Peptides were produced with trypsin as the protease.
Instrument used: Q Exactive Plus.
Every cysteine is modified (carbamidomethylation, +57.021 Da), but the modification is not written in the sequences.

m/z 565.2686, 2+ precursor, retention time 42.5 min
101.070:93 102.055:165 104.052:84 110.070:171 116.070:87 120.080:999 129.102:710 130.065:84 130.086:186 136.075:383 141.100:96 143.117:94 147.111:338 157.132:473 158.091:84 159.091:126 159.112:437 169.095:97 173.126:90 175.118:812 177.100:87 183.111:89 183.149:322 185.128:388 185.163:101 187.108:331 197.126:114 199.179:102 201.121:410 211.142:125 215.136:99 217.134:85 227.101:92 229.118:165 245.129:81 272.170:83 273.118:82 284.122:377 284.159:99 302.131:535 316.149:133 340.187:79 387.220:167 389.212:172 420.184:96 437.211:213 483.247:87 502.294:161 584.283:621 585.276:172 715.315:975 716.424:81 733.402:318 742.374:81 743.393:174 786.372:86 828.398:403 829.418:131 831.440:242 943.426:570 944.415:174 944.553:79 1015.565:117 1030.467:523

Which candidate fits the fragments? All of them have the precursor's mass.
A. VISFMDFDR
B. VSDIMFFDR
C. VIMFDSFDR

B, namely VSDIMFFDR.

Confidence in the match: 0.99
Assigned peaks: 104.052: imm(M), 120.080: imm(F), 158.091: y1-17, 159.112: a2, 169.095: b2-18, 175.118: y1, 187.108: b2, 201.121: internal-DI-28, 217.134: internal-IM-28, 229.118: internal-DI, 245.129: internal-IM, 273.118: y2-17, 284.122: b3-18, 302.131: b3, 316.149: internal-SDI, 420.184: y3-17, 437.211: y3, 584.283: y4, 715.315: y5, 828.398: y6, 943.426: y7, 1030.467: y8